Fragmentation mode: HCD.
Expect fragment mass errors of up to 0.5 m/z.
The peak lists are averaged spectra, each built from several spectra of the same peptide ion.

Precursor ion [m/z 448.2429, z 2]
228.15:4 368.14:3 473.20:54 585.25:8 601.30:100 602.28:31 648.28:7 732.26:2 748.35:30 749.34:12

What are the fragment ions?
473.20 → y4
601.30 → y5 +Q
748.35 → y6 +F
602.28 → y5 M+1
749.34 → y6 M+1

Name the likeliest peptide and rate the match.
{"FFQANLR": "99%"}